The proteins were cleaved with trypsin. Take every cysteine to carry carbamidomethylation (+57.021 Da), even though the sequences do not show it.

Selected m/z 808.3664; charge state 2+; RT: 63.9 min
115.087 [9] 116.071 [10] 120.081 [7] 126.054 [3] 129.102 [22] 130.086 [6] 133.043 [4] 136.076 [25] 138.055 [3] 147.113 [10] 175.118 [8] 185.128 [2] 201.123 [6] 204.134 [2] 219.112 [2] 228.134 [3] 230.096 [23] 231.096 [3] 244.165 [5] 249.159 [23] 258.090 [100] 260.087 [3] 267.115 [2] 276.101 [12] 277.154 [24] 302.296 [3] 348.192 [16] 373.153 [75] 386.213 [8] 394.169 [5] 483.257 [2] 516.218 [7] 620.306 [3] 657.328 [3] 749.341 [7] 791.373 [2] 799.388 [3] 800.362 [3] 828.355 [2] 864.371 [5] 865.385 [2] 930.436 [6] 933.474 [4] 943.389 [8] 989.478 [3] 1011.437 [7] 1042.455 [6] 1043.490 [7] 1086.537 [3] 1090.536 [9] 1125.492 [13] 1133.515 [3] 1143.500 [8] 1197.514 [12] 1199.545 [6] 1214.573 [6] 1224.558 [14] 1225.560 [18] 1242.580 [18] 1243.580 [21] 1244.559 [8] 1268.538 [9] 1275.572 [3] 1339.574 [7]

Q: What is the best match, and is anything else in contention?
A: YLAAGEFDEGTM[Oxidation]APK
Chance of being right: 99%

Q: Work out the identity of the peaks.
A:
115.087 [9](none) 116.071 [10](none) 120.081 [7](Imm-F) 126.054 [3](none) 129.102 [22](y1-H2O) 130.086 [6](y1-NH3) 133.043 [4](none) 136.076 [25](Imm-Y) 138.055 [3](none) 147.113 [10](y1) 175.118 [8](none) 185.128 [2](none) 201.123 [6](none) 204.134 [2](none) 219.112 [2](none) 228.134 [3](none) 230.096 [23](none) 231.096 [3](none) 244.165 [5](y2) 249.159 [23](a2) 258.090 [100](none) 260.087 [3](none) 267.115 [2](none) 276.101 [12](none) 277.154 [24](b2) 302.296 [3](none) 348.192 [16](b3) 373.153 [75](none) 386.213 [8](none) 394.169 [5](none) 483.257 [2](none) 516.218 [7](none) 620.306 [3](y6) 657.328 [3](none) 749.341 [7](y7) 791.373 [2](none) 799.388 [3](none) 800.362 [3](none) 828.355 [2](none) 864.371 [5](y8) 865.385 [2](none) 930.436 [6](none) 933.474 [4](none) 943.389 [8](none) 989.478 [3](none) 1011.437 [7](y9) 1042.455 [6](none) 1043.490 [7](none) 1086.537 [3](none) 1090.536 [9](none) 1125.492 [13](none) 1133.515 [3](y11-CH4SO) 1143.500 [8](none) 1197.514 [12](y11) 1199.545 [6](none) 1214.573 [6](none) 1224.558 [14](none) 1225.560 [18](none) 1242.580 [18](none) 1243.580 [21](none) 1244.559 [8](none) 1268.538 [9](y12) 1275.572 [3](none) 1339.574 [7](y13)

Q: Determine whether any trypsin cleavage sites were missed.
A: No missed cleavages.